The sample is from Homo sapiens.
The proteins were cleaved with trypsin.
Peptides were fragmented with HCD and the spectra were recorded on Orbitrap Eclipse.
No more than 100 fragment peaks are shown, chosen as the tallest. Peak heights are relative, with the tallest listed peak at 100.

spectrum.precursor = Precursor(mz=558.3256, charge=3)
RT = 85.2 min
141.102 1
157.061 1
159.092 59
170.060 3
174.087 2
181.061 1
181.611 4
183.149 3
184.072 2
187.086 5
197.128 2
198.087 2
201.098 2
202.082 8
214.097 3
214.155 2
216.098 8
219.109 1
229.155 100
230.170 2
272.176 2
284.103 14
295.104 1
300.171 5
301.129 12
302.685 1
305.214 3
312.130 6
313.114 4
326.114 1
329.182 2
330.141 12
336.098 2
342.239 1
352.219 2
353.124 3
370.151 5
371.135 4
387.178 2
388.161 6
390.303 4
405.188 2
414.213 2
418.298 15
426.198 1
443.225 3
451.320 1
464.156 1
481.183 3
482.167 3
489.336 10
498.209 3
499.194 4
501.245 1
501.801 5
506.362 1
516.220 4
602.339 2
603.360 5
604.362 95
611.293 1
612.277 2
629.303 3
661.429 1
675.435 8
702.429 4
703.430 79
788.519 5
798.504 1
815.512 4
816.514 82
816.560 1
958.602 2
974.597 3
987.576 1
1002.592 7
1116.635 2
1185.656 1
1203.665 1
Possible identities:
- (+304.21)-LADVLWNSQIPL - 99%
Elemental formula: C72[13C]7H126N16[15N]2O21
Mass error: +1.7 ppm
Intensity explained: 83%
Bonds covered: 10 of 11
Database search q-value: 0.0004
Species: Homo sapiens
Observed mass: 1671.955 Da
Cleavage: one end was not made by the enzyme
Order taken from the database: P11-L12
Annotation:
m/z 229.155: y2
m/z 342.239: y3
m/z 418.298: b1
m/z 489.336: b2
m/z 604.362: b3
m/z 703.430: b4
m/z 816.514: b5
m/z 1002.592: b6
m/z 1116.635: b7
m/z 1203.665: b8
m/z 798.504: b5-H2O
m/z 1185.656: b8-H2O
m/z 390.303: a1
m/z 675.435: a4
m/z 788.519: a5
m/z 974.597: a6
m/z 174.087: internal NS-CO
m/z 184.072: internal NS-H2O
m/z 198.087: internal SQ-H2O
m/z 202.082: internal NS
m/z 216.098: internal SQ
m/z 272.176: internal LW-CO
m/z 300.171: internal LW
m/z 301.129: internal WN
m/z 312.130: internal NSQ-H2O
m/z 329.182: internal SQI
m/z 330.141: internal NSQ
m/z 370.151: internal WNS-H2O
m/z 388.161: internal WNS
m/z 414.213: internal LWN
m/z 443.225: internal NSQI
m/z 501.245: internal LWNS
m/z 516.220: internal WNSQ
m/z 159.092: immonium W
m/z 305.214: cleaved tag